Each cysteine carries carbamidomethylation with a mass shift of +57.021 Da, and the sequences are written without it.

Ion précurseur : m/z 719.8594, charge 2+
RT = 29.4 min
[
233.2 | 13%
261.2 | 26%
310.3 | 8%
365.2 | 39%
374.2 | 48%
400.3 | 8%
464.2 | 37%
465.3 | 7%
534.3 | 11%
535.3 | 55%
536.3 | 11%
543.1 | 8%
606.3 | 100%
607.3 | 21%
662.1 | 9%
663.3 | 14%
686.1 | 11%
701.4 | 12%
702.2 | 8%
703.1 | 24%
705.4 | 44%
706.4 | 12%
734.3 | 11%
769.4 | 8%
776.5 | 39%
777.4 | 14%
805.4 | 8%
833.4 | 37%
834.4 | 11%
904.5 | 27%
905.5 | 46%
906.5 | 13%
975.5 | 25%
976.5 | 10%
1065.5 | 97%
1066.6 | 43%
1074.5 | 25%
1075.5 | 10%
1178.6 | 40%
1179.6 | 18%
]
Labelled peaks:
y3 365.2
y4 464.2
y5 535.3
y6 606.3
y7 705.4
y8 776.5
y9 905.5
y10 1065.5
y11 1178.6
b2 261.2
b3 374.2
b4 534.3
b5 663.3
b6 734.3
b7 833.4
b8 904.5
b9 975.5
b10 1074.5
a2 233.2
a7 805.4
y4 13C 465.3
y5 13C 536.3
y6 13C 607.3
y7 13C 706.4
y8 13C 777.4
b7 13C 834.4
y9 13C 906.5
b9 13C 976.5
y10 13C 1066.6
b10 13C 1075.5
y11 13C 1179.6
Likeliest peptide: M[Oxidation]LLCEAVAAVM[Oxidation]AK
Match confidence: 0.99
Elemental formula: C60H107N15O19S3
Monoisotopic mass: 1437.7030 Da
Explained intensity: 90%
Cleavages seen: 9 of 12
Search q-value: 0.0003
From protein: Arginine--tRNA ligase, cytoplasmic (RARS1, P54136)
Residues: 635-647
Species: Homo sapiens
Order taken from the database: M1-L2, M11-K13

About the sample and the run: Taxonomy: Homo sapiens. Recorded for this sample: strain: HEK293T; material: cells (anti-Flag affinity purification eluate); treatment: bait: Flag-tagged IARS1 construct; extract: anti-Flag immunoprecipitation, in-gel trypsin digest. Protein cleavage by trypsin. Instrument = Orbitrap Fusion Lumos. MS2 resolution: low (0.5 m/z tolerance).